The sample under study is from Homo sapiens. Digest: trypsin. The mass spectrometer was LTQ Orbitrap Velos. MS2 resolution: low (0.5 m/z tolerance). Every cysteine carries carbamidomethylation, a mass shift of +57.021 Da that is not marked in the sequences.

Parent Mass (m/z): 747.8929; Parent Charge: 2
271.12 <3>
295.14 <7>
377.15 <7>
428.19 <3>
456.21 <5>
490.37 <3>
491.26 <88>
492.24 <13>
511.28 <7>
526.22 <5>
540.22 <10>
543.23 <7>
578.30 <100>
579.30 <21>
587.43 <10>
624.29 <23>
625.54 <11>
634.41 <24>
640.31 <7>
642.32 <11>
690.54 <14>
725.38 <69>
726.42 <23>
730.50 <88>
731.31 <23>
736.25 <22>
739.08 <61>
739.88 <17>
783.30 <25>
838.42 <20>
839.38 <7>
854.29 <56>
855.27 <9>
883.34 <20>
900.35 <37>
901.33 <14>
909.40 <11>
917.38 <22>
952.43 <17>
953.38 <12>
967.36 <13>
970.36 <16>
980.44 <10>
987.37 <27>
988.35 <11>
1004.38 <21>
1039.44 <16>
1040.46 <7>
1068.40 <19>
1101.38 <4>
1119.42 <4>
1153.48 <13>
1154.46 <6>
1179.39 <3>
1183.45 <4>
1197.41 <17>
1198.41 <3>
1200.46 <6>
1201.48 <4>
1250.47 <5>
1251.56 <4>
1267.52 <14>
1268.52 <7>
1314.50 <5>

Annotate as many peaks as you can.
y2: 295.14
y4: 491.26
y5: 578.30
y6: 725.38
y7: 838.42
y8: 952.43
y9: 1039.44
y10: 1153.48
y11: 1267.52
y11++: 634.41
b4: 456.21
b5: 543.23
b8: 917.38
b9: 1004.38
b10: 1101.38
b11: 1200.46
b12: 1314.50
y3-NH3: 377.15
y9-H2O++: 511.28
y11-NH3: 1250.47
b5-NH3: 526.22
b6-NH3: 640.31
b8-NH3: 900.35
b9-NH3: 987.37
b11-NH3: 1183.45
a4: 428.19
prec-H2O++: 739.08
y4 13C: 492.24
y5 13C: 579.30
y6 13C: 726.42
y7 13C: 839.38
b8-NH3 13C: 901.33
y8 13C: 953.38
b9-NH3 13C: 988.35
y9 13C: 1040.46
y10 13C: 1154.46
b11 13C: 1201.48
y11-NH3 13C: 1251.56
y11 13C: 1268.52

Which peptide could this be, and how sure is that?
NLNNSNLFSPVNR[+6.0201] (99%)

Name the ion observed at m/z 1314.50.
The ion b12 accounts for m/z 1314.50: the first 12 residues (NLNNSNLFSPVN), charge 1+.

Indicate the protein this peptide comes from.
Nuclear pore complex protein Nup98-Nup96 (NUP98, P52948), residues 604 to 616.